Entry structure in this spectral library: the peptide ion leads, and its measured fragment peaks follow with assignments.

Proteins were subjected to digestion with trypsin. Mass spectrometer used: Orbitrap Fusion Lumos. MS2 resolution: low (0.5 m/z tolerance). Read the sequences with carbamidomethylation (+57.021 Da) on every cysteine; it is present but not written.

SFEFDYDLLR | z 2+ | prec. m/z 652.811
-----
'157.1','6' y1-H2O
'175.1','5' y1
'185.1','5'
'207.1','43' a2
'235.2','19' b2
'249.2','3'
'277.2','3'
'364.3','10' b3
'374.2','3'
'401.3','10' y3
'507.3','3'
'516.4','11' y4
'519.0','3'
'563.9','5'
'621.6','5'
'624.4','3'
'634.5','3'
'635.4','6'
'643.5','3'
'679.4','33' y5
'686.5','9'
'705.4','4'
'735.6','5'
'736.6','9'
'771.7','12'
'794.4','44' y6
'820.5','9'
'828.7','12'
'829.6','4'
'857.3','3'
'876.7','4'
'885.8','10'
'923.5','3' y7-H2O
'941.5','92' y7
'957.5','5'
'1014.5','12'
'1052.6','16' y8-H2O
'1070.5','100' y8
'1127.7','6'
'1242.7','6'
-----
Est. probability: 99%

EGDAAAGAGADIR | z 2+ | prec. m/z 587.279
-----
'284.1','13' b3-H2O
'288.3','23' y2
'302.2','9' b3
'327.2','9'
'355.2','18' b4-H2O
'373.2','8' b4
'399.3','6'
'426.2','18' b5-H2O
'444.1','10' b5
'479.6','9'
'497.2','7' b6-H2O
'515.3','6' b6
'525.6','6'
'531.3','21' y5
'534.5','6'
'543.5','7'
'552.5','5'
'554.4','9'
'558.4','5'
'563.8','6'
'567.3','9'
'569.4','9'
'572.5','6'
'578.6','16' prec-H2O 2+
'581.0','9'
'602.4','14' y6
'643.2','6' b8
'659.4','92' y7
'679.4','5'
'730.4','100' y8
'743.5','6'
'751.7','6'
'761.3','7'
'801.5','51' y9
'814.4','6'
'832.5','9'
'871.4','7'
'872.5','17' y10
'945.5','15'
'970.5','6' y11-NH3
-----
Est. probability: 99%

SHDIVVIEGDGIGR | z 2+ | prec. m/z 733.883
-----
'159.1','6'
'225.1','26' b2
'272.2','7'
'322.2','6' b3-H2O
'340.2','39' b3
'402.3','22' y4
'425.3','10' a4
'453.3','32' b4
'552.3','27' b5
'574.4','26' y6
'651.4','17' b6
'678.4','7'
'690.5','8' y13 2+
'703.4','26' y7
'707.6','10'
'725.1','13' prec-H2O 2+
'764.4','8' b7
'779.4','10'
'785.2','8'
'814.5','8'
'816.5','45' y8
'860.5','6'
'861.6','12'
'908.5','10'
'915.5','83' y9
'937.7','6'
'942.7','15'
'962.6','6'
'997.7','10' y10-NH3
'1006.7','25'
'1014.6','85' y10
'1037.5','19' a10
'1038.5','7'
'1063.6','8'
'1127.7','46' y11
'1148.6','9'
'1165.6','7'
'1166.6','21'
'1242.7','100' y12
'1279.7','7'
-----
Est. probability: 99%

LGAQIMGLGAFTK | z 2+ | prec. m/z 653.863
-----
'171.2','7' b2
'200.2','6'
'242.2','8' b3
'257.2','8'
'259.3','7'
'342.3','7' a4
'370.3','24' b4
'395.3','11' y3
'438.3','7'
'455.4','10' a5
'466.3','8'
'483.3','10' b5
'501.4','5'
'512.2','5'
'523.4','23' y5
'524.5','12'
'526.3','4'
'614.4','5' b6
'636.4','12' y6
'645.5','5'
'671.4','5' b7
'684.0','7'
'693.5','56' y7
'762.5','6'
'774.6','5'
'779.6','4'
'799.3','5'
'806.5','5' y8-H2O
'824.5','100' y8
'840.6','7'
'937.6','68' y9
'964.6','4'
'970.5','4'
'980.6','5'
'1023.5','5'
'1048.6','12' y10-NH3
'1065.6','15' y10
'1136.6','7' y11
'1176.7','6' y12-NH3
'1193.7','23' y12
-----
Est. probability: 99%

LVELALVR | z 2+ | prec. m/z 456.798
-----
'175.2','2' y1
'185.3','21' a2
'213.3','10' b2
'229.3','2'
'274.3','2' y2
'314.3','2' a3
'342.3','4' b3
'344.2','1'
'370.3','1' y3-NH3
'387.4','4' y3
'409.3','1'
'427.3','1'
'439.2','1'
'571.5','22' y5
'682.5','6' y6-H2O
'700.5','100' y6
'799.6','16' y7
-----
Est. probability: 99%

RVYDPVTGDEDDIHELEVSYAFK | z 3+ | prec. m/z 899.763
-----
'294.6','13'
'534.6','73' b4
'557.7','14'
'611.9','15' y10 2+
'612.7','19'
'615.5','12' y5
'634.6','18'
'700.3','24'
'714.5','11' y6
'730.6','19' b6
'807.0','13' b14 2+
'807.7','17'
'831.7','11' b7
'843.6','15' y7
'857.7','11'
'871.4','20' b15 2+ or b8-NH3
'872.2','34'
'894.6','19'
'928.1','25' b16 2+
'929.5','10'
'956.7','28' y8
'992.9','55' b17 2+
'1003.7','22' b9
'1023.7','11'
'1042.3','27' b18 2+
'1067.8','12' y9-H2O
'1076.8','44' b19-H2O 2+
'1082.9','27' y19 2+
'1085.7','61' y9
'1103.7','15'
'1157.9','17'
'1203.0','29' b21 2+
'1222.7','28' y10
'1234.7','23'
'1247.6','15' b11
'1354.7','14'
'1362.7','100' b12
'1398.8','38'
'1450.7','11' y12
'1475.7','54' b13
-----
Est. probability: 99%